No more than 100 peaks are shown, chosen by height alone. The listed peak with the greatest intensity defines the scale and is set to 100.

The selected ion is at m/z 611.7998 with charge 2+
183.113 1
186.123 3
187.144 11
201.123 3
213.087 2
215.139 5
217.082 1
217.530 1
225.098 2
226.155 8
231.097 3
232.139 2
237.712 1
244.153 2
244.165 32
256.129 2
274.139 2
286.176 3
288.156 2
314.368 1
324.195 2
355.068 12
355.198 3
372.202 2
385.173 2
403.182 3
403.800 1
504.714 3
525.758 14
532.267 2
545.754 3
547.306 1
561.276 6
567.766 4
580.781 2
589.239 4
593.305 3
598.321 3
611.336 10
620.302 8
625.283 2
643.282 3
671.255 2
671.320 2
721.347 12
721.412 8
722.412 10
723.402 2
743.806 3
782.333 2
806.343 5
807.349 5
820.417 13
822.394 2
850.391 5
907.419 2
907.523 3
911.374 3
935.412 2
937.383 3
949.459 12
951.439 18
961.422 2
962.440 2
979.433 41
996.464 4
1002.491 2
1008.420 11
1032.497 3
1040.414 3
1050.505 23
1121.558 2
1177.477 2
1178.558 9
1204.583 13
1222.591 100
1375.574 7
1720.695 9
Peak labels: nothing assigned
Peptide candidates: none found

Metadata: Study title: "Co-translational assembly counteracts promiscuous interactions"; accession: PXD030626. The sample is from Saccharomyces cerevisiae. The sample: material: affinity pull-down eluate. The protein sample was treated with trypsin for digestion. Run on Orbitrap Fusion Lumos. Fragment m/z values are singly charged equivalents where a charge could be assigned, and as recorded otherwise.